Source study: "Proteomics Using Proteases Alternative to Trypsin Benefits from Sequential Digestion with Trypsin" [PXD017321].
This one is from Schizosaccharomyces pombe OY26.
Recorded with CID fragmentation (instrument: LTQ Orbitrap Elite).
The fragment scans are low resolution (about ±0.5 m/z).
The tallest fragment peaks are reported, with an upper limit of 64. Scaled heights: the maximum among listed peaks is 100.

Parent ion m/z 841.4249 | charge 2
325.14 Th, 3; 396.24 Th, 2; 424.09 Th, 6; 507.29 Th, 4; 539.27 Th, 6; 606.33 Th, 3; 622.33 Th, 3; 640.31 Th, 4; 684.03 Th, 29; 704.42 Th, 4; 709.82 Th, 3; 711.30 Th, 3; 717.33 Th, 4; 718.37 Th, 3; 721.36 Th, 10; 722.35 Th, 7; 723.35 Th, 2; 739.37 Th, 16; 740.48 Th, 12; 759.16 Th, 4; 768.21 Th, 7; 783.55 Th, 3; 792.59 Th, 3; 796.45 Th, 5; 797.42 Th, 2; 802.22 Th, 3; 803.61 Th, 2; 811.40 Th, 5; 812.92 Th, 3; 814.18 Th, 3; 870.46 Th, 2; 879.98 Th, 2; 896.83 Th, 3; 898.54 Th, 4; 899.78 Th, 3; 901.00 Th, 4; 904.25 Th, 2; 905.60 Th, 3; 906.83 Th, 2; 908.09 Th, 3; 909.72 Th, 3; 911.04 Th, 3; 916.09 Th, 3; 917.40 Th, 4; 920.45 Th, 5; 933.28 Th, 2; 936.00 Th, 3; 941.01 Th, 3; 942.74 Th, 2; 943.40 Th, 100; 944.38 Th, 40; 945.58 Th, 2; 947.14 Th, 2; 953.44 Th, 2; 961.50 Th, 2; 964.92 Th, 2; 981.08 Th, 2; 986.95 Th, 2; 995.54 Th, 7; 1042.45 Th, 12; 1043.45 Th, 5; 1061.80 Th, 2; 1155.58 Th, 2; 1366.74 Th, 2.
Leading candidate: DSLPNLVPEQRGDIE
Match probability: 99%
Intensity explained: 56%; Backbone bonds with an ion: 5 of 14; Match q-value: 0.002; Protein: Putative 2-hydroxyacid dehydrogenase UNK4.10 (SPAC2E11.10, O14075); Position in protein: 320-334; Species: Schizosaccharomyces pombe
Ions assigned:
y(6)	717.33
y(8) +PE	943.40
y(9) +V	1042.45
y(10) +L	1155.58
y(12) +PN	1366.74
y(12)^2+	684.03
b(6)	640.31
b(7) +V	739.37
b(6)-18	622.33
b(7)-18	721.36
y(8) 13C	944.38
y(9) 13C	1043.45